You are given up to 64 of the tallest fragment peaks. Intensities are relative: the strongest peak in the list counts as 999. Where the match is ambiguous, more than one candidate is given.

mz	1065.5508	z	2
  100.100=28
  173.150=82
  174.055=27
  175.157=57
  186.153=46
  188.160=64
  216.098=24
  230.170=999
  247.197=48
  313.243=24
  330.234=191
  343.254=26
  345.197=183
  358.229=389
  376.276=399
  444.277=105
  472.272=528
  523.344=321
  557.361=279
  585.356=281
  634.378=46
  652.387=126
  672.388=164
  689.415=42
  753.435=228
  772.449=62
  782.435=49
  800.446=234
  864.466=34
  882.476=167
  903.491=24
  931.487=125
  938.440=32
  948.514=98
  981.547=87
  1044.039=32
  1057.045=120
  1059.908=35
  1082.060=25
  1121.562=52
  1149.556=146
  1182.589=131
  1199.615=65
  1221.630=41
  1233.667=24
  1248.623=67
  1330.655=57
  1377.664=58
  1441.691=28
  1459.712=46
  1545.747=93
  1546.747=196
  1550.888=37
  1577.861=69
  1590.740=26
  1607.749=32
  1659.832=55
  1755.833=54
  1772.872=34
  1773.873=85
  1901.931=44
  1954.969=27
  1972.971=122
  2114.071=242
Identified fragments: 230.17 -> whole tag, 472.27 -> b2+, 376.28 -> y1+, 358.23 -> b1+, 523.34 -> y2+, 585.36 -> b3+, 557.36 -> a3+, 800.45 -> b5+, 753.44 -> y4+, 330.23 -> a1+, 882.48 -> y5+, 672.39 -> b4+, 1149.56 -> b7+, 1182.59 -> y7-NH3+, 652.39 -> y3+, 931.49 -> b6+, 1057.05 -> precursor-NH3++, 444.28 -> a2+, 1545.75 -> y10+, 981.55 -> y6+, 1248.62 -> b8+, 1199.62 -> y7+, 772.45 -> a5+, 1377.66 -> b9+, 1330.66 -> y8+, 1755.83 -> y12-NH3+, 1121.56 -> a7+, 782.44 -> b5-H2O+, 634.38 -> y3-H2O+, 864.47 -> y5-H2O+, 1772.87 -> y12+, 1607.75 -> b11+, 1441.69 -> y9-NH3+, 1590.74 -> b11-NH3+, 903.49 -> a6+, 216.10 -> int. SQ
Interpretation: (tmt)-QNISQMW(diox)VETEFK(tmt)
Confidence in the match: probable, 90%
Could also be: nothing close
Mods: a TMT 6/10/11-plex tag on the N-terminus, dioxidation on W7 and a TMT 6/10/11-plex tag on K13; Chemical formula: C89[13C]8H150N20[15N]2O29S; Precursor mass error: +0.1 ppm; Matched intensity: 76%; Cleavages seen: 12 of 12; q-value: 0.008; Measured neutral mass: 2129.087 Da; Order taken from the database: none

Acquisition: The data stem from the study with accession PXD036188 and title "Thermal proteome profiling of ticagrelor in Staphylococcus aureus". Origin (species): Staphylococcus aureus. The sample: tmt mix: ticagrelor doses and temperatures (2D thermal proteome profiling). Enzymatic digestion was performed using trypsin. The instrument used was Q Exactive.